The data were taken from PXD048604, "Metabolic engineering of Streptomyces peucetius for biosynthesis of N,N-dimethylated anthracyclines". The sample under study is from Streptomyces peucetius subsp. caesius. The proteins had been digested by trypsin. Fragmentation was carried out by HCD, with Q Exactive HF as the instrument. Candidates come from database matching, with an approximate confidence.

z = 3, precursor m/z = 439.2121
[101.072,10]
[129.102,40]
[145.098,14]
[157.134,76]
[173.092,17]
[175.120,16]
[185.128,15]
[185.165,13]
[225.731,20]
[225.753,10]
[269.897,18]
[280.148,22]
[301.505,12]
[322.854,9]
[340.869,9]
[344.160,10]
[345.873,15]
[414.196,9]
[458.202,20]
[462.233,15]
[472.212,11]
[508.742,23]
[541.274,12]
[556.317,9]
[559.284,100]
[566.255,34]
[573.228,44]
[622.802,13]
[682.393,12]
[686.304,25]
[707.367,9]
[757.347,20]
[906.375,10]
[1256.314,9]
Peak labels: 462.233 y(4), 559.284 y(5) +P, 280.148 y(5)^2, 508.742 y(9)^2, 566.255 y(10)^2 +D, 622.802 y(11)^2 +L, 185.128 b(2) +AL, 757.347 b(7), 344.160 y(3)-NH3, 541.274 y(5)-H2O, 157.134 a(2), 458.202 internal DRGE
Best candidate: ALDRGEDPTREG
Conf.: 0.90
Elemental formula: C52H86N18O22 | Explained intensity: 51% | Order taken from the database: R4-D7, T9-G12